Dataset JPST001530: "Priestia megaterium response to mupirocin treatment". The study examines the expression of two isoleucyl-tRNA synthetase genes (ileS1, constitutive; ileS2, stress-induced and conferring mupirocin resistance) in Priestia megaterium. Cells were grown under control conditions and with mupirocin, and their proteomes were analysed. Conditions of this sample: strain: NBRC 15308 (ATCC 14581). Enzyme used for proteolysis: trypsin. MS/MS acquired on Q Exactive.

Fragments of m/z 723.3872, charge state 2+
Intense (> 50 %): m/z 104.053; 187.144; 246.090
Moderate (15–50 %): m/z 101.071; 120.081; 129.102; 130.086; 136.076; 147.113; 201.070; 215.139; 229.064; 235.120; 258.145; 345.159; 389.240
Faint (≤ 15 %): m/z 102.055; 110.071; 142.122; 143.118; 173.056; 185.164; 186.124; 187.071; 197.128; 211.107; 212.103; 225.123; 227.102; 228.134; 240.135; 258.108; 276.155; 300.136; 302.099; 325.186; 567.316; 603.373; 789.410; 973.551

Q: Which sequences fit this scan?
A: MNVQEIQTILEK (secure)

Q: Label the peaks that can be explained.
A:
101.071: Q immonium
102.055: E immonium
104.053: M immonium
129.102: y(1)-18
130.086: y(1)-17
147.113: y(1)
229.064: b(2)-17
246.090: b(2)
258.145: y(2)-18
276.155: y(2)
345.159: b(3)
389.240: y(3)
603.373: y(5)
973.551: y(8)

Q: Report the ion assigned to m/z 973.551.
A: The peak at m/z 973.551 is the ion y(8), which here means the last 8 residues (EIQTILEK), charge 1+.